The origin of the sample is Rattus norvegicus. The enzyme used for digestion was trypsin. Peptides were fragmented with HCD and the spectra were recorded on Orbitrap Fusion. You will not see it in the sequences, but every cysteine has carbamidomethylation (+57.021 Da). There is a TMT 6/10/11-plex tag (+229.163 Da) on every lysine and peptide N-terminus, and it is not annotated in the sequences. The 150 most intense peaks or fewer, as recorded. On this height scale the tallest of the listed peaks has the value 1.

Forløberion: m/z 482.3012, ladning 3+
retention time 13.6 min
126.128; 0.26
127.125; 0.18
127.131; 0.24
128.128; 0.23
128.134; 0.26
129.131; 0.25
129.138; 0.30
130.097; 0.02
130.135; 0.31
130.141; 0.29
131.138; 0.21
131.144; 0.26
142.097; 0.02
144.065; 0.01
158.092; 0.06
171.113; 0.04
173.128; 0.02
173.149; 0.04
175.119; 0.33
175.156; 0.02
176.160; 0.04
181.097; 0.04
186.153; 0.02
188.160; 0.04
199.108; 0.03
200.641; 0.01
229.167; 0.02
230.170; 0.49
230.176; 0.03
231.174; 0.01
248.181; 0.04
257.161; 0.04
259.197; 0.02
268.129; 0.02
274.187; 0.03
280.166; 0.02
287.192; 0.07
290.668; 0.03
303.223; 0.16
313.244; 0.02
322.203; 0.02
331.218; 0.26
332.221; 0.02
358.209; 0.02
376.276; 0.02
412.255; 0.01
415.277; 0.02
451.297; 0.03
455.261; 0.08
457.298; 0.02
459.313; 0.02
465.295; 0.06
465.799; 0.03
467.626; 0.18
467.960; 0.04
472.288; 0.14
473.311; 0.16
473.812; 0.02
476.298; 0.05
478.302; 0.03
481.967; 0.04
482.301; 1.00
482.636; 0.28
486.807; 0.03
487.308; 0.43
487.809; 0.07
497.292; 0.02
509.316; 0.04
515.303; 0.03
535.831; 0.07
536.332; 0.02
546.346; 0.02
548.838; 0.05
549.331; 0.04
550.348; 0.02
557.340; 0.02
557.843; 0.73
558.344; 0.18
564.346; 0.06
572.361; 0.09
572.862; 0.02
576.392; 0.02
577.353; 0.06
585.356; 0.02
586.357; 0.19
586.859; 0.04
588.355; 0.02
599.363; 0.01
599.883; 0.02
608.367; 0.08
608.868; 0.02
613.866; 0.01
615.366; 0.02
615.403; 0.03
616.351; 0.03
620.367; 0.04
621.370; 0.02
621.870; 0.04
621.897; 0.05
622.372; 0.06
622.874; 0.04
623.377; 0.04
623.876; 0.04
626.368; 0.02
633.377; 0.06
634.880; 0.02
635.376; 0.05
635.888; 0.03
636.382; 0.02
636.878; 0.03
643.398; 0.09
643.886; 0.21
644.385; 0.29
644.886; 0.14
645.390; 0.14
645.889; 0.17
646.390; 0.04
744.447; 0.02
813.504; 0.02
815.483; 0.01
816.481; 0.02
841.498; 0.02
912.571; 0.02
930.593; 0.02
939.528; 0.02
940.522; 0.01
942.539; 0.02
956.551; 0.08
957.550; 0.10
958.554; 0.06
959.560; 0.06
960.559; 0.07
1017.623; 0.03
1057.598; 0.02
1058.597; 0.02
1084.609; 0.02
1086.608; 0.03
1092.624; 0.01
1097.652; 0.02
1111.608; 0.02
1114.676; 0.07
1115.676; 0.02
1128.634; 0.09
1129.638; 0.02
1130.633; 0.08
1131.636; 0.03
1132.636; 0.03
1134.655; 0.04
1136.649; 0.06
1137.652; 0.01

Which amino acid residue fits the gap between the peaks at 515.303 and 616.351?
For a gap of 101.048, the match is threonine (T), with residue mass 101.048.

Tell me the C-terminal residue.
Residue: arginine (R).

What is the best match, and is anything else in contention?
TPSTKPTVR
Estimated probability: 99%

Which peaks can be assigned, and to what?
precursor+++ = 482.301, y8++ = 557.843, whole tag = 230.170, b5++ = 487.308, y1 = 175.119, tag reporter = 130.135, tag reporter = 129.138, tag reporter = 130.141, precursor+++ isotope = 482.636, tag reporter = 126.128, tag reporter = 131.144, tag reporter = 128.134, b1 = 331.218, tag reporter = 129.131, tag reporter = 127.131, tag reporter = 128.128, tag reporter = 131.138, b7++ = 586.357, y8++ isotope = 558.344, tag reporter = 127.125, a1 = 303.223, y4 = 472.288, internal PSTK = 643.398, y4-NH3 = 455.261, b5++ isotope = 487.809, y8 = 1114.676, b6++ = 535.831, b7-H2O++ = 577.353, y1-NH3 = 158.092, precursor-H2O+++ = 476.298, y8-H2O++ = 548.838, b7++ isotope = 586.859, y2-NH3 = 257.161, y8-NH3++ = 549.331, y7++ = 509.316, internal PT-CO = 171.113, internal PT-H2O = 181.097, b4 = 616.351, y2 = 274.187, b3 = 515.303, b5-H2O++ = 478.302, y7 = 1017.623, b8++ = 635.888, internal PT = 199.108, y5++ = 415.277, y8 isotope = 1115.676, internal PSTKPT = 841.498, b6++ isotope = 536.332, b3-H2O = 497.292, y8-NH3 = 1097.652, internal TK = 459.313, internal STK = 546.346, y6 = 930.593, a4 = 588.355, b1 isotope = 332.221, y3-NH3 = 358.209, whole tag isotope = 231.174

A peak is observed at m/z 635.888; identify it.
That's b8++ at m/z 635.888, in other words the first 8 residues (TPSTKPTV), charge 2+.

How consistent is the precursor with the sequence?
m/z (calc) = 482.3011; error = +0.2 ppm.

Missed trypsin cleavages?
Zero.